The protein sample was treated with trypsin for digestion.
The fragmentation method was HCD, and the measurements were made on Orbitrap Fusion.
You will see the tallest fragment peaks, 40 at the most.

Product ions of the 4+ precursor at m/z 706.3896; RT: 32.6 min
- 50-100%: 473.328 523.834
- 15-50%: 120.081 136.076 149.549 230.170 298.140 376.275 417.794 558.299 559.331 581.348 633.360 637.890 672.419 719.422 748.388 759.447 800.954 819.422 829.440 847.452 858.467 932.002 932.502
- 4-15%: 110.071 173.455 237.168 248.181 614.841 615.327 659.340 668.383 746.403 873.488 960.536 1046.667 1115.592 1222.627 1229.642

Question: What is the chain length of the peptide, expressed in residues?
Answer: Residue count: 18.

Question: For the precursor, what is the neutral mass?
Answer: In daltons, 2821.529, from (m/z − 1.00728) × 4.

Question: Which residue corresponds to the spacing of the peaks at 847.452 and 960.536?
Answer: With a residue mass of 113.084, leucine or isoleucine (L/I) matches the gap of 113.084.

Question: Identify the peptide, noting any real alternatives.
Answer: [TMT6plex]-FPSQGTIFDYYIDPDTK[TMT6plex]K[TMT6plex] (0.99)

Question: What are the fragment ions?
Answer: y5++ at 523.834; immonium Y at 136.076; y1 at 376.275; b6 at 847.452; y6++ at 581.348; y8++ at 719.422; y11++ isotope at 932.502; b6-H2O at 829.440; y7++ at 637.890; y10++ at 858.467; whole tag at 230.170; y11++ at 932.002; y9++ at 800.954; immonium F at 120.081; y3++ at 417.794; b5 at 746.403; b7 at 960.536; b9 at 1222.627; y5 at 1046.667

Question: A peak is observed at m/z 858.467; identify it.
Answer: Peak m/z 858.467 -> y10++: the last 10 residues (DYYIDPDTKK), charge 2+.

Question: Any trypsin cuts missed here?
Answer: Missed after K17; count 1.

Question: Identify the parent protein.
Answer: Dynein axonemal heavy chain 17 (DNAH17, Q9UFH2), residues 2388 to 2405.